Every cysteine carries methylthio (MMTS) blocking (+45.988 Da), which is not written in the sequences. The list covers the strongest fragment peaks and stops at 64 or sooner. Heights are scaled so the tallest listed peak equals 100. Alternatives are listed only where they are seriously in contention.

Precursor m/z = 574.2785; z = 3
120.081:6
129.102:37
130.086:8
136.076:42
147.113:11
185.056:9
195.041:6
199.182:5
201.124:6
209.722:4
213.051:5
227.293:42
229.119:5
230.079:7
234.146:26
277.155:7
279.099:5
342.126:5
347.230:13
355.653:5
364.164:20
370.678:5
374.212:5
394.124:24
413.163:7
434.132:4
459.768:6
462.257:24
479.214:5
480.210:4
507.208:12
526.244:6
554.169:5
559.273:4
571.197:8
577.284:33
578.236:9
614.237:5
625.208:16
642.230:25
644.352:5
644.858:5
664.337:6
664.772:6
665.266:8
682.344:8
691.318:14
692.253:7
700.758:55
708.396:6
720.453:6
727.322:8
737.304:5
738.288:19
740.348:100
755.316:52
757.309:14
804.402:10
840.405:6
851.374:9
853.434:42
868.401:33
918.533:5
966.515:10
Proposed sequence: DNGM[+15.9949]HALIIYDDLSK, very strong, 99%
Formula: C74H117N19O26S | Calculated mass: 1719.8138 Da | Explained intensity: 74% | Cleavages seen: 12 of 14 | Precursor neutral mass: 1719.814 Da | Order taken from the database: D1-N2, G3-M4
Annotated peaks: 740.348 [y6] | 755.316 [b7] | 136.076 [imm(Y)] | 853.434 [y7] | 129.102 [y1-H2O] | 577.284 [y5] | 868.401 [b8] | 234.146 [y2] | 642.230 [b6] | 394.124 [YDD internal] | 462.257 [y4] | 738.288 [b7-NH3] | 625.208 [b6-NH3] | 691.318 [b7-CH4SO] | 347.230 [y3] | 507.208 [IYDD internal] | 147.113 [y1] | 804.402 [b8-CH4SO] | 966.515 [y8] | 851.374 [b8-NH3] | 578.236 [b6-CH4SO] | 130.086 [y1-NH3] | 727.322 [a7] | 571.197 [b5] | 230.079 [b2] | 277.155 [IY internal] | 413.163 [GM[+15.9949]HA internal] | 840.405 [a8] | 201.124 [LS internal] | 554.169 [b5-NH3] | 213.051 [b2-NH3] | 342.126 [GM[+15.9949]H internal] | 614.237 [a6] | 644.858 [y11^2 13C] | 279.099 [YD internal] | 737.304 [b7-H2O] | 644.352 [y11^2] | 370.678 [y6^2] | 229.119 [DL internal] | 434.132 [b4] | 559.273 [y5-H2O]

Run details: Source organism: Arabidopsis thaliana. The sample: strain: Col-0; material: seedlings, 7-day-old; extract: streptavidin pull-down of biotinylated proteins, on-bead trypsin digest. Protein cleavage by trypsin. Mass spectrometer: Orbitrap Exploris 480. Fragmentation method: HCD.